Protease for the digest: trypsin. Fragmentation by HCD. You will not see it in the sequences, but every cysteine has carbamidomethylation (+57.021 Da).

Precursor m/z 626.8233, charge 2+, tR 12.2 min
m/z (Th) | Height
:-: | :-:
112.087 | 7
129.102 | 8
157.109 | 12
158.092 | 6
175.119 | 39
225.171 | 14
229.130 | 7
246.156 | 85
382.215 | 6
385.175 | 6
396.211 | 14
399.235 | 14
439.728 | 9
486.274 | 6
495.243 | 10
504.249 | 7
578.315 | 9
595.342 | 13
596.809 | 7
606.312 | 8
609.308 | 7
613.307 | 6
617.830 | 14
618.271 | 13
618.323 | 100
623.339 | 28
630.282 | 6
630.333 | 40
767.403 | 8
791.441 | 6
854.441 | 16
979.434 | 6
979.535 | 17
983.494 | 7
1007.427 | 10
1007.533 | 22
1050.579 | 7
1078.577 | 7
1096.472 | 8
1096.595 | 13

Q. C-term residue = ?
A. Residue: arginine (R).

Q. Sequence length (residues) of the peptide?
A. The peptide is 11 residues long.

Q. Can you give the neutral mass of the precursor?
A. By the relation M = (m/z − 1.00728) × 2, M is 1251.632 Da.

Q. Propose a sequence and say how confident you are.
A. RLESHPASEAR 0.99

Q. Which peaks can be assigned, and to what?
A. 175.119: y1, 246.156: y2, 399.235: b3, 396.211: b7^2, 439.728: b8^2, 504.249: b9^2, 157.109: y1-18, 158.092: y1-17, 229.130: y2-17, 495.243: b9-18^2, 385.175: internal PASE, 112.087: imm R-17

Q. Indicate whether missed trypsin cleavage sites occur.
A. Yes, 1; the enzyme did not cut after R1.

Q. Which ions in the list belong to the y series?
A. y1 and y2.